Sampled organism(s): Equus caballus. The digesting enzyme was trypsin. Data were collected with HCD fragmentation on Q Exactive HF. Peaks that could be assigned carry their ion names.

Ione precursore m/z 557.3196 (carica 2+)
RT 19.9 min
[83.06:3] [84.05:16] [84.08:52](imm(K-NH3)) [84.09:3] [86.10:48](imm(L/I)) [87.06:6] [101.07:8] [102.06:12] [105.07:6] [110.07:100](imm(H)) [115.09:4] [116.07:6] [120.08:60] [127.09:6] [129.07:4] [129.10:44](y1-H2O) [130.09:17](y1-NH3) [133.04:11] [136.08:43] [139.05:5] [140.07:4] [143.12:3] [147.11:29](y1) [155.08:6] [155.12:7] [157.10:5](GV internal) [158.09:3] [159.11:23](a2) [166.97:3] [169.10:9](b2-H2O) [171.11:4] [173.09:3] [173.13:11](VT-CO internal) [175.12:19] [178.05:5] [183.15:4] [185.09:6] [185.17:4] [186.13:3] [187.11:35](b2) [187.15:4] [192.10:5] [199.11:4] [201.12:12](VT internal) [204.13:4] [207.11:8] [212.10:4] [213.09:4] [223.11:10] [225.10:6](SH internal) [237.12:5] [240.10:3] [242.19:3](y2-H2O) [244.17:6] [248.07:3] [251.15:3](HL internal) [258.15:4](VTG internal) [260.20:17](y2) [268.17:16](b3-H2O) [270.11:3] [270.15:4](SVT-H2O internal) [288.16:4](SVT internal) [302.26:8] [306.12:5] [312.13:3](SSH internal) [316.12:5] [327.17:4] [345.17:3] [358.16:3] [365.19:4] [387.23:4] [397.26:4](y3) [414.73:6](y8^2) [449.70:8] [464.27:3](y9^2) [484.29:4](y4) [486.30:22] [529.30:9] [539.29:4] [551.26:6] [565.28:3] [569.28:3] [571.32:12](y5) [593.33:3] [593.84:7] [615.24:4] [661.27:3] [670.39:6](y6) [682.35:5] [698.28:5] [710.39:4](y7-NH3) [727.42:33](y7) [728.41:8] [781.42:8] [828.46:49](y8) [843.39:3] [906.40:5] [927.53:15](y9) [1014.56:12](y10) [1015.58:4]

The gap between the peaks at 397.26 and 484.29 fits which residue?
Peak-to-peak difference 87.03; matches serine (S), residue mass 87.03.

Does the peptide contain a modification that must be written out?
No, none.

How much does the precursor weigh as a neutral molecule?
1112.625 Da, calculated as (m/z − 1.00728) × 2.

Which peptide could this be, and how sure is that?
VSVTGVSSHLK
Match confidence: 99%

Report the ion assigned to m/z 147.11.
The peak at m/z 147.11 belongs to y1, i.e. the last residue (K), charge 1+.

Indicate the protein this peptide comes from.
T-cell surface glycoprotein CD4 (CD4, F6Y6X8), residues 342 to 352.

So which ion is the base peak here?
The peak at m/z 110.07 belongs to imm(H), i.e. the immonium ion of histidine.

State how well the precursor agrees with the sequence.
Calculated m/z 557.3168 implies an error of +5.1 ppm.